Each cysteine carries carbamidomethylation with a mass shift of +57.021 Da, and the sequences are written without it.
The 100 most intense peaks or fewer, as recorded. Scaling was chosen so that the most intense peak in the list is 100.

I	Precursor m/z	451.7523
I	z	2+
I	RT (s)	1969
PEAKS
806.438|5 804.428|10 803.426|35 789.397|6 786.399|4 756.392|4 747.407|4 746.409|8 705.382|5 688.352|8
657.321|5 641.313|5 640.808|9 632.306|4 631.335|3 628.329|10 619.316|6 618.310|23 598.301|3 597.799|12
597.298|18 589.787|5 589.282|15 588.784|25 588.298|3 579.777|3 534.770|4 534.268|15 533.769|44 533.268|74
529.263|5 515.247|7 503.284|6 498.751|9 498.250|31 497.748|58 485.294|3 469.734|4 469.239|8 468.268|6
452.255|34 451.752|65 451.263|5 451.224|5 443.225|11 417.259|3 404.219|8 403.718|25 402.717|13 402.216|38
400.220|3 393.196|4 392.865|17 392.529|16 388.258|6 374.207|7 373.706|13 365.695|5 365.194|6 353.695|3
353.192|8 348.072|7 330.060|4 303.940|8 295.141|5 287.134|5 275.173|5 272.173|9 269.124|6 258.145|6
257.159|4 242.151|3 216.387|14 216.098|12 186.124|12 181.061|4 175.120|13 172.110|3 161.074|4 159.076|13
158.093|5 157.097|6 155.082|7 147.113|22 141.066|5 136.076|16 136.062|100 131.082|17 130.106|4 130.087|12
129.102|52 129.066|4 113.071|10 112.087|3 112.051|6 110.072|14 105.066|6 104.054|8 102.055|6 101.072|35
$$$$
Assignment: VGKDDIQK
Match confidence: very strong
Modifications: none | Theoretical neutral mass: 901.4869 Da | Explained intensity: 35% | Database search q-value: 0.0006 | Organism: Mus musculus | Termini: one end was not made by the enzyme | Order taken from the database: none
Assignments: prec(2+) at 451.75; a2 at 129.10; y7(2+) at 402.22; imm. Q at 101.07; y7 at 803.43; prec(2+) iso1 at 452.26; y5 at 618.31; y1 at 147.11; y6(2+) at 373.71; y7(2+) iso1 at 402.72; y1-17 at 130.09; y7 iso1 at 804.43; b6 at 628.33; y6 at 746.41; b5 at 515.25; y6(2+) iso1 at 374.21; y3 at 388.26; y5 iso1 at 619.32; b2 at 157.10; y6-17(2+) at 365.19; y2-17 at 258.15; y4 at 503.28; y2 at 275.17; y6-17(2+) iso1 at 365.70; b7 at 756.39; y2-18 at 257.16; y7-17 at 786.40; a2 iso1 at 130.11; y6 iso1 at 747.41; b4 at 400.22

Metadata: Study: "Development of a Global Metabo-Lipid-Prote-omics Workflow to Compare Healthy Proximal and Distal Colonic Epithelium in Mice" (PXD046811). The sample is from Mus musculus. Experimental condition: genotype: wild type; health: healthy. The proteins had been digested by trypsin. MS2 spectra: HCD, acquired on Q Exactive HF-X.